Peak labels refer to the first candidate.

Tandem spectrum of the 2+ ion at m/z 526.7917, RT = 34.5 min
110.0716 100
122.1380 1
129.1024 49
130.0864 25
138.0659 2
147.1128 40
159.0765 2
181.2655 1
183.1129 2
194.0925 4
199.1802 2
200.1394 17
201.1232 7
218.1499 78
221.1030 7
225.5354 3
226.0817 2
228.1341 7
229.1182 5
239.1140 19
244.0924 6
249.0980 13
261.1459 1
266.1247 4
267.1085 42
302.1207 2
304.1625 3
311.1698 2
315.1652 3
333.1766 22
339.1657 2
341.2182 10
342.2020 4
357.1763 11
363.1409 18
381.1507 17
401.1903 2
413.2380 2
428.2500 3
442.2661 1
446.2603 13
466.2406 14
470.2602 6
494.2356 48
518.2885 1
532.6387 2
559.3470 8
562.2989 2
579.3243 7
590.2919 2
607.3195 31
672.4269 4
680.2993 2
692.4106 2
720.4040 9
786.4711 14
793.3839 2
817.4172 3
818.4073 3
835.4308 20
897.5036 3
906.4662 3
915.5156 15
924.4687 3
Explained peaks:
147.1128	y1 +K
218.1499	y2 +A
333.1766	y3 +D
446.2603	y4 +I
559.3470	y5 +I
672.4269	y6 +I
786.4711	y7 +N
915.5156	y8 +E
267.1085	b2 +HE
381.1507	b3 +N
494.2356	b4 +I
607.3195	b5 +I
304.1625	b5^2
720.4040	b6 +I
835.4308	b7 +D
906.4662	b8 +A
129.1024	y1-H2O
130.0864	y1-NH3
200.1394	y2-H2O
201.1232	y2-NH3
315.1652	y3-H2O
428.2500	y4-H2O
897.5036	y8-H2O
249.0980	b2-H2O
363.1409	b3-H2O
590.2919	b5-NH3
817.4172	b7-H2O
818.4073	b7-NH3
239.1140	a2
466.2406	a4
579.3243	a5
692.4106	a6
226.0817	int. EN-H2O
228.1341	int. NI
229.1182	int. ID
244.0924	int. EN
339.1657	int. ENI-H2O
341.2182	int. NII
342.2020	int. IID
357.1763	int. ENI
413.2380	int. IIDA
470.2602	int. ENII
110.0716	H immonium
Rank 1: HENIIIDAK, 0.99
Mods: none | Elemental formula: C46H77N13O15 | Calculated mass: 1051.5662 Da | Precursor error: +2.5 ppm | Share of listed intensity explained: 94% | Bond coverage: 8 of 8 | Measured neutral mass: 1051.569 Da

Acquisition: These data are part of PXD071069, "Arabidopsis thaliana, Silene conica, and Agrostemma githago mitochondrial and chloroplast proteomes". Percoll-gradient chloroplasts from rosette leaves; lysis with PreOmics iST buffer, S-trap trypsin digestion; nanoLC (EASY-nLC 1200, Aurora 25 cm C18, 160 min gradient) on Q Exactive HF, positive ESI, data-dependent top-12 MS/MS; label-free quantification. Sample conditions: organism: Arabidopsis thaliana; strain: Col-0; material: purified chloroplasts from rosette leaves; time: about 9 weeks after sowing; medium: potting mix, short day (10 h light); extract: PreOmics iST lysis, S-trap tryptic digest. Digestion protease: trypsin. Instrument: Q Exactive HF, HCD.